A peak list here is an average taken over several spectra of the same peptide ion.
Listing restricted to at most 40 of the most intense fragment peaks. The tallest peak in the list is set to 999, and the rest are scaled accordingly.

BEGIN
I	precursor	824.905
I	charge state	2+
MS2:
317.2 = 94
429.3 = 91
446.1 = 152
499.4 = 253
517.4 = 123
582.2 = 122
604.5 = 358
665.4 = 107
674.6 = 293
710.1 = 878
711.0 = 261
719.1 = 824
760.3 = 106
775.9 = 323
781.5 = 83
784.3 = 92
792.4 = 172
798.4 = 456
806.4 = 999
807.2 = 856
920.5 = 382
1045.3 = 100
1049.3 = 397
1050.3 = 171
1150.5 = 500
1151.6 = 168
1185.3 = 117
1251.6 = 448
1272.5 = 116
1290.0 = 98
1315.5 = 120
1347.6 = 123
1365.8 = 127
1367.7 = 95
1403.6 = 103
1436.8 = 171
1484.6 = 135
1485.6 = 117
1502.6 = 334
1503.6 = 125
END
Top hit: IVANTTENSDSAEAVK
Confidence: 99%
Modified residues: none | Matched intensity: 70% | Bonds covered: 13 of 15 | From protein: Protein dop1 (dop1, Q9C0Z4) | Position in protein: 421-436 | Species: Schizosaccharomyces pombe | Residues the ladder does not order: I1-V2, S9-D10
Assignments:
317.2: y3
429.3: y4-17
446.1: y4
499.4: b5
517.4: y5
582.2: b6-18
604.5: y6
710.1: y14-18(2+)
719.1: y14(2+) or y7
806.4: y8
920.5: y9
1045.3: b10
1049.3: y10
1050.3: y10 iso1
1150.5: y11
1151.6: y11 iso1
1251.6: y12
1315.5: b13-17
1347.6: y13-18
1365.8: y13
1403.6: b14
1436.8: y14
1484.6: b15-18
1485.6: b15-18 iso1
1502.6: b15
1503.6: b15 iso1

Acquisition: Sample origin: Schizosaccharomyces pombe. Which fragmentation method? CID. Fragment masses are of low resolution, good to about 0.5 m/z.